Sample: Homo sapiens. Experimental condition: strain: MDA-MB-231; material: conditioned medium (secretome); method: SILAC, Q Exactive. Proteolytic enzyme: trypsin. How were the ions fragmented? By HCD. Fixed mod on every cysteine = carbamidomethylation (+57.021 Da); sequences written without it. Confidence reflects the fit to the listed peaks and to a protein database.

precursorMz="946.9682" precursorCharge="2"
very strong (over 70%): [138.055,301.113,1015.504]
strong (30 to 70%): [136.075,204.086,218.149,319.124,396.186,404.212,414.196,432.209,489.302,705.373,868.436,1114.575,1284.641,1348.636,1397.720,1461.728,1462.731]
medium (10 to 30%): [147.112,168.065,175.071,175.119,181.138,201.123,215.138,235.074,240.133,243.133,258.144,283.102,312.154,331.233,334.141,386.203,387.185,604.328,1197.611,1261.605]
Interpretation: SSSGILSM(ox)VFYTDSAIAK, 99%
Mods: oxidation on M8
Theoretical neutral mass: 1891.9237 Da
Matched intensity: 79%
Bonds covered: 14 of 17
Species: Homo sapiens
Fragment matches: b4-18 301.113, y9 1015.504, y8 868.436, Y immonium 136.075, a5 404.212, y5 489.302, b4 319.124, y12-64 1284.641, y12 1348.636, y13-64 1397.720, y10 1114.575, b5-18 414.196, y7 705.373, y2 218.149, y13 M+1 1462.731, b5 432.209, y13 1461.728, y3 331.233, int. SGI 258.144, b2 175.071, y6 604.328, y1 147.112, int. DSAI 387.185, y11-64 1197.611, int. SM(ox)V 334.141, y2-17 201.123, y11 1261.605, int. SM(ox) 235.074, int. SGI-18 240.133